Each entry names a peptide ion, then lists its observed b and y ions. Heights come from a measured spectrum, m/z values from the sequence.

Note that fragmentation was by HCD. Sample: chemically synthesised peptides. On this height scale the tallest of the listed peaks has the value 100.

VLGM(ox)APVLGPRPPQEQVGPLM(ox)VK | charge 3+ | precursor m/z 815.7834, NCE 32
147.11 13 y1
213.16 16 b2
246.18 6 y2
270.18 34 b3
393.22 9 y3
417.22 12 b4
488.25 13 b5
585.31 4 b6
603.35 8 y5
660.37 21 y6
796.43 12 y14++
797.46 5 b8
824.95 43 y15++
881.49 29 y16++
887.50 6 y8
931.02 5 y17++
979.55 100 y18++
1015.07 29 y19++
1117.10 18 y21++

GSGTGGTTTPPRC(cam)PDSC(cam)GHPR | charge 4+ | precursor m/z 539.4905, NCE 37
145.06 10 b2
175.12 2 y1
272.17 14 y2
303.13 4 b4
357.16 6 y6++
409.23 2 y3
466.25 10 y4
479.22 29 y12+++
512.90 2 y13+++
621.27 5 y10++
626.28 5 y5
669.79 27 y11++
713.31 12 y6
718.32 100 y12++
768.84 26 y13++
819.37 21 y14++
869.89 2 y15++
898.40 3 y16++
925.39 5 y8
926.91 7 y17++
1085.43 3 y9

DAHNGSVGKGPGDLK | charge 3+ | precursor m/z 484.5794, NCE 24
147.11 11 y1
187.07 1 b2
260.20 67 y2
265.15 2 y5++
293.66 2 y6++
324.13 10 b3
386.22 3 y8++
438.17 2 b4
507.78 6 y11++
529.30 5 y5
564.80 15 y12++
582.23 4 b6
586.32 20 y6
596.77 100 b13++
633.33 14 y13++
653.31 11 b14++
681.30 9 b7
738.32 8 b8
771.44 6 y8
866.41 6 b9

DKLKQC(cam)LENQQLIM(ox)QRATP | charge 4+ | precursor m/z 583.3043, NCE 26
116.07 100 y1
217.12 12 y2
244.13 6 b2
357.21 6 b3
419.88 17 b10+++
443.74 6 b7++
444.26 5 y4
462.57 11 b11+++
508.27 15 b8++
565.29 28 b9++
572.32 16 y5
601.32 10 y10++
629.32 79 b10++
681.69 6 b16+++
693.35 60 b11++
696.36 4 y17+++
705.37 14 b17+++
719.35 58 y6
739.05 9 b18+++
739.06 9 y18+++
749.89 32 b12++
806.43 4 b13++
832.43 30 y7
886.48 4 b7
945.52 11 y8
1015.52 6 b8